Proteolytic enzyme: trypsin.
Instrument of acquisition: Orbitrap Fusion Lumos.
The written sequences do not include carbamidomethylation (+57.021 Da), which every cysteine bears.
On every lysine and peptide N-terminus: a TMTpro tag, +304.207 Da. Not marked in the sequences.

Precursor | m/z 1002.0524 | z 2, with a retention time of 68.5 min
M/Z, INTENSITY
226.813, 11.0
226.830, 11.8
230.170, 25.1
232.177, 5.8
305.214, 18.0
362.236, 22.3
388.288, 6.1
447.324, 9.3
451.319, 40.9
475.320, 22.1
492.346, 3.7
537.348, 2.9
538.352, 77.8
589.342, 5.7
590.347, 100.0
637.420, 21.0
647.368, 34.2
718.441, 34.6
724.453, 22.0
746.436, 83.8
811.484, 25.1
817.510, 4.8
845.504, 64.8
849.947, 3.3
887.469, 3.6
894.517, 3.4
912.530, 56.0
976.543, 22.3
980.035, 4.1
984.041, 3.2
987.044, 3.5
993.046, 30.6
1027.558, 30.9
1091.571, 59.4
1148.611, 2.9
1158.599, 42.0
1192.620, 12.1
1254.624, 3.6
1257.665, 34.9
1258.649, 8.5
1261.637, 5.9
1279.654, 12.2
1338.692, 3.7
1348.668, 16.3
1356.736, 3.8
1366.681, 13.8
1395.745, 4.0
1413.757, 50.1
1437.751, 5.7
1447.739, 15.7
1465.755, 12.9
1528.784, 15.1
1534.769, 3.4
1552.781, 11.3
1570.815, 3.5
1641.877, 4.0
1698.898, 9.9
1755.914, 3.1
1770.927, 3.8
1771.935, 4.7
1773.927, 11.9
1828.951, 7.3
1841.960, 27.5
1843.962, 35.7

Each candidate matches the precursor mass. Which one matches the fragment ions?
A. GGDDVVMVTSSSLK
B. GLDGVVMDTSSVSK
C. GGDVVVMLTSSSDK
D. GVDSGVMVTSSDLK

B
Matched b and y ion counts: 4 for A, 26 for B, 5 for C and 4 for D.

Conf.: 0.99
Assigned peaks: whole tag at 305.214, b1 at 362.236, a2 at 447.324, y1 at 451.319, b2 at 475.320, y2 at 538.352, b3 at 590.347, y3 at 637.420, b4 at 647.368, a5 at 718.441, y4 at 724.453, b5 at 746.436, y5 at 811.484, a6 at 817.510, b6 at 845.504, y6-H2O at 894.517, y6 at 912.530, b7 at 976.543, precursor-H2O(2+) at 993.046, y7 at 1027.558, b8 at 1091.571, y8 at 1158.599, b9 at 1192.620, y9 at 1257.665, b10-H2O at 1261.637, b10 at 1279.654, a11 at 1338.692, b11-H2O at 1348.668, y10 at 1356.736, b11 at 1366.681, y11-H2O at 1395.745, y11 at 1413.757, a12 at 1437.751, b12-H2O at 1447.739, b12 at 1465.755, y12 at 1528.784, b13-H2O at 1534.769, b13 at 1552.781, y13 at 1641.877